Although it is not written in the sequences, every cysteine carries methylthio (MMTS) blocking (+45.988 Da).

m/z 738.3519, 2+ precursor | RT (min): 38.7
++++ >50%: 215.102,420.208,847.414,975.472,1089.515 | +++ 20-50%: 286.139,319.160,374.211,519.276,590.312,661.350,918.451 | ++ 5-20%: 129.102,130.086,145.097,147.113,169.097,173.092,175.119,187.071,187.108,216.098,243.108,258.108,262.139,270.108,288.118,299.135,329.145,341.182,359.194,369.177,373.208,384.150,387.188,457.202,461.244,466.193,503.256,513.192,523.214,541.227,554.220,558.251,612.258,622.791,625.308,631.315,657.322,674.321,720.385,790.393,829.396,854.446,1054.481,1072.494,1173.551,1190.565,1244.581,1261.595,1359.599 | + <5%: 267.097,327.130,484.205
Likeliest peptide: VDATNGAGEAAVTGDK
Confidence: 0.99
Elemental formula: C59H98N18O26; Precursor mass error: -0.5 ppm; Explained intensity: 79%; Cleavages seen: 14 of 15; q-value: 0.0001; Protein: RNA helicase (AXG93_1467s1250, A0A176WLM4); Location: 46-61; Organism: Marchantia polymorpha; Precursor neutral mass: 1474.689 Da; Order not fixed by the main ion series: V1-D2
Peak labels: {"y1+": 147.113, "y2+": 262.139, "y3+": 319.160, "y4+": 420.208, "y5+": 519.276, "y6+": 590.312, "y7+": 661.350, "y8+": 790.393, "y9+": 847.414, "y10+": 918.451, "y11+": 975.472, "y12+": 1089.515, "y13+": 1190.565, "y14+": 1261.595, "b2+": 215.102, "b3+": 286.139, "b4+": 387.188, "b6+": 558.251, "y1-H2O+": 129.102, "y1-NH3+": 130.086, "y9-H2O+": 829.396, "y12-NH3+": 1072.494, "y14-NH3+": 1244.581, "y14-NH3++": 622.791, "y15-NH3+": 1359.599, "b4-H2O+": 369.177, "b5-NH3+": 484.205, "b6-NH3+": 541.227, "b7-NH3+": 612.258, "a2+": 187.108, "a4+": 359.194, "internal AT-CO": 145.097, "internal AT": 173.092, "internal DA": 187.071, "internal TN": 216.098, "internal NGA": 243.108, "internal AGE": 258.108, "internal DAT-H2O": 270.108, "internal DAT": 288.118, "internal AGEA": 329.145}

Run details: The origin of the sample is Marchantia polymorpha. Enzyme: trypsin. These are HCD spectra acquired on Orbitrap Exploris 480.